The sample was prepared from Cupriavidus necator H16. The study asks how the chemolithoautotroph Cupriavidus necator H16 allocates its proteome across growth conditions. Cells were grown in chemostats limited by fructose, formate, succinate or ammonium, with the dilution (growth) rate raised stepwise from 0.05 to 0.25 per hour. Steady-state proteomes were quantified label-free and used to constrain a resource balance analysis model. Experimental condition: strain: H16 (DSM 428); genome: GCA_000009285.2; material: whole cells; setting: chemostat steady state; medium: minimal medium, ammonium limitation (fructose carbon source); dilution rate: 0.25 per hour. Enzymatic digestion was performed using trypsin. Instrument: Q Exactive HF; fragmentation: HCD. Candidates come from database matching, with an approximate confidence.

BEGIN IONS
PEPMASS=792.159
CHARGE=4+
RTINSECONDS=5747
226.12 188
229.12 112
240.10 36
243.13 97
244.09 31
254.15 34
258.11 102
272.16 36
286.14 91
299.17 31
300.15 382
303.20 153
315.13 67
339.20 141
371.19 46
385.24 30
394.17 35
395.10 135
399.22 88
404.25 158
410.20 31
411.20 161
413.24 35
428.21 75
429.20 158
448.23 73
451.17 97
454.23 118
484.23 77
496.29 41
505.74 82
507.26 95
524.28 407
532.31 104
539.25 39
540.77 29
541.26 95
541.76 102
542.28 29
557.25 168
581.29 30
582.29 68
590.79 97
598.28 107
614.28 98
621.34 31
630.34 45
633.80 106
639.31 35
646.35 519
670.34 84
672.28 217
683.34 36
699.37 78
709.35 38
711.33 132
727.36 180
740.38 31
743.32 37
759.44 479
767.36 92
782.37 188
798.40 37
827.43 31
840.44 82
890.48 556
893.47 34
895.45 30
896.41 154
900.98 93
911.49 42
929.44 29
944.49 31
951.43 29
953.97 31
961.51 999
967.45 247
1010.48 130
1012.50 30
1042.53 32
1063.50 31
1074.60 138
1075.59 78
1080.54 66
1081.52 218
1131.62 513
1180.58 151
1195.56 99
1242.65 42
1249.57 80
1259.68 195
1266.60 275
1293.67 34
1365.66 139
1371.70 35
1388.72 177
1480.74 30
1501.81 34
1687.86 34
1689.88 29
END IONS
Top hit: ANPQIDQEALDAVIGEIEQGIAMLNQTVGK
Chance of being right: 99%
Intensity explained: 71%
Bonds covered: 23 of 29
From protein: Cell division protein ZapD (zapD, Q0K6N8)
Protein positions: 76-105
Organism: Cupriavidus necator
Residues the ladder does not order: A1-Q4, G15-E16, V28-K30
Identified fragments:
internal-PQ	226.12
internal-ID	229.12
internal-QE-H2O	240.10
internal-EI	243.13
internal-DQ	244.09
internal-QE	258.11
internal-DAV	286.14
internal-QGI	299.17
internal-ALD	300.15
y3	303.20
internal-EQG	315.13
internal-PQI	339.20
internal-IEQ	371.19
b4-NH3	394.17
internal-LDAV	399.22
y4	404.25
b4	411.20
internal-IGEI	413.24
internal-IEQG	428.21
internal-EALD	429.20
internal-PQID	454.23
a5	496.29
b5-NH3	507.26
b5	524.28
y5	532.31
internal-PQIDQ	582.29
y12-H2O^2	621.34
y12^2	630.34
b6	639.31
y6	646.35
internal-PQIDQE	711.33
y7	759.44
b7	767.36
y8	890.48
b8	896.41
y17^2	900.98
y9-NH3	944.49
y9	961.51
b9	967.45
b10-NH3	1063.50
y10	1074.60
b10	1080.54
y11	1131.62
b11	1195.56
y12-NH3	1242.65
b12-NH3	1249.57
y12	1259.68
b12	1266.60
b13	1365.66
y13-NH3	1371.70
y13	1388.72
y14	1501.81
y16	1687.86